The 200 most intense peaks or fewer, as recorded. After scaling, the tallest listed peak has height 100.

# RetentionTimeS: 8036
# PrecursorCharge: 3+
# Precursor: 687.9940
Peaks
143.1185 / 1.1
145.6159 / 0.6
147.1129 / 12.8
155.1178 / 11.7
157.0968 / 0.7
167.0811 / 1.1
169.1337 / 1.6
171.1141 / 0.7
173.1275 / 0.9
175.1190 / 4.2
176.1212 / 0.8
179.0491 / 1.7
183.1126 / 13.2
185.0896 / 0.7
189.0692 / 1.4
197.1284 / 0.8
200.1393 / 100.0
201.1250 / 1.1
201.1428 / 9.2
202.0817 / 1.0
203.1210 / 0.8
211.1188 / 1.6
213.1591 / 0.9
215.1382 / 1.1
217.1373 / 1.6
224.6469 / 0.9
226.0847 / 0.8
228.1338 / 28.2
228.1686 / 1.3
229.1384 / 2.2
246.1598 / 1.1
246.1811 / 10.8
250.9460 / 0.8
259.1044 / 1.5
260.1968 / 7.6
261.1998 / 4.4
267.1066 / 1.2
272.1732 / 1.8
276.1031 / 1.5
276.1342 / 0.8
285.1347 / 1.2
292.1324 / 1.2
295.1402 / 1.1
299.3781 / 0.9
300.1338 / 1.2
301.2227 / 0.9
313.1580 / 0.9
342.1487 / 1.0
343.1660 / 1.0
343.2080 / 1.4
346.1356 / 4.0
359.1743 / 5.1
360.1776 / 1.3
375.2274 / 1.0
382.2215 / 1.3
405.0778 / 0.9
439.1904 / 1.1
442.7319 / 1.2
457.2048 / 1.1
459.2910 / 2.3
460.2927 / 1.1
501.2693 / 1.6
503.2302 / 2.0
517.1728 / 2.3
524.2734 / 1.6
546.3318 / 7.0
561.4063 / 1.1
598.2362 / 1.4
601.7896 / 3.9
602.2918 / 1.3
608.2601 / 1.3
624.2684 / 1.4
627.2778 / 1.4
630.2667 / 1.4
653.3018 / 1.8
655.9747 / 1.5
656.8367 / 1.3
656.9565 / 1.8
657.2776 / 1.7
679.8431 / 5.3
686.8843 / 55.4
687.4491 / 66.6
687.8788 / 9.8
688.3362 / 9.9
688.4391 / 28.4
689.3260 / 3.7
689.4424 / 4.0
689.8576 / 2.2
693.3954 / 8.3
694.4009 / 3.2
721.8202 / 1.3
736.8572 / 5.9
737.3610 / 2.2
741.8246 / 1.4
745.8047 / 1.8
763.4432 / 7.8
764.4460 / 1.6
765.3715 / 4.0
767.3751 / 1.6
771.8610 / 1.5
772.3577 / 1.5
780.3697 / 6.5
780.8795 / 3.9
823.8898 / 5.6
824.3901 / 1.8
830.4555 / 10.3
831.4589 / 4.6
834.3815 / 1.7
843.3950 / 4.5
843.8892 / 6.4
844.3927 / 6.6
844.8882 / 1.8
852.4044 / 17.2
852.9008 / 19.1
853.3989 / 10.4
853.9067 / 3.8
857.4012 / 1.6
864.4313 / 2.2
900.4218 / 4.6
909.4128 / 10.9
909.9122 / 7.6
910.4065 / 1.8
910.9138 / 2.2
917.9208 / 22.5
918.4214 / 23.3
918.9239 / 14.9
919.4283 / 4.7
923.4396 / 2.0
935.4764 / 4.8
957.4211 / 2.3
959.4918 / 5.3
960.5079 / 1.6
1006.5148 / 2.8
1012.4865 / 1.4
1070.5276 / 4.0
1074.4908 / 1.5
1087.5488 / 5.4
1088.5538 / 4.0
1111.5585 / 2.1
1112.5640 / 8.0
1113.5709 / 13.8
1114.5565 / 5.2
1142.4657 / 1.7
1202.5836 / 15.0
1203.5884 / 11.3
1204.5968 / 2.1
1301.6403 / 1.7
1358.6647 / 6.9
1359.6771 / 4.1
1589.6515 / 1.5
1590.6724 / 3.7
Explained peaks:
* 147.1129 = y1 +K
* 246.1811 = y2 +V
* 173.1275 = y3^2 +V
* 459.2910 = y4 +N
* 546.3318 = y5 +S
* 693.3954 = y6 +F
* 830.4555 = y7 +H
* 959.4918 = y8 +E
* 1087.5488 = y9 +Q
* 1202.5836 = y10 +D
* 601.7896 = y10^2
* 1301.6403 = y11 +V
* 1358.6647 = y12 +G
* 679.8431 = y12^2
* 736.8572 = y13^2 +N
* 780.3697 = y14^2 +S
* 823.8898 = y15^2 +S
* 852.4044 = y16^2 +G
* 917.9208 = y17^2 +M
* 228.1338 = b2 +NI
* 359.1743 = b3 +M
* 503.2302 = b5 +GS
* 228.1686 = y2-H2O
* 1070.5276 = y9-NH3
* 771.8610 = y14-NH3^2
* 843.3950 = y16-H2O^2
* 843.8892 = y16-NH3^2
* 909.4128 = y17-NH3^2
* 342.1487 = b3-NH3
* 957.4211 = b10-H2O
* 200.1393 = a2
* 157.0968 = internal GV
* 189.0692 = internal MG
* 202.0817 = internal SN
* 259.1044 = internal SNG
* 267.1066 = internal EH
* 276.1031 = internal MGS
* 285.1347 = internal HF
* 346.1356 = internal GSSN
* 201.1428 = a2 iso1
* 229.1384 = b2 iso1
* 360.1776 = b3 iso1
* 460.2927 = y4 iso1
* 602.2918 = y10^2 iso1
* 694.4009 = y6 iso1
* 737.3610 = y13^2 iso1
* 772.3577 = y14-NH3^2 iso1
* 824.3901 = y15^2 iso1
* 831.4589 = y7 iso1
* 844.3927 = y16-NH3^2 iso1
* 844.8882 = y16-NH3^2 iso2
* 852.9008 = y16^2 iso1
* 853.3989 = y16^2 iso2
* 853.9067 = y16^2 iso3
* 909.9122 = y17-NH3^2 iso1
* 910.4065 = y17-NH3^2 iso2
* 910.9138 = y17-NH3^2 iso3
* 918.4214 = y17^2 iso1
* 918.9239 = y17^2 iso2
* 919.4283 = y17^2 iso3
* 1088.5538 = y9 iso1
* 1203.5884 = y10 iso1
* 1204.5968 = y10 iso2
* 1359.6771 = y12 iso1
Putative peptide: NIMGSSNGVDQEHFSNVVK, probability 99%
Modified residues: none
Formula: C86H136N26O31S
Intensity explained: 57%
Bonds covered: 17 of 18
Neutral mass: 2060.960 Da

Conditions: The origin of the sample is Homo sapiens. Sample conditions: material: peripheral blood mononuclear cell nuclear extract; treatment: none (nuclear proteome); extract: nuclear extract, FASP digest; method: label-free, SAX fractionation; fraction: SAX pH 8. Which fragmentation method? HCD.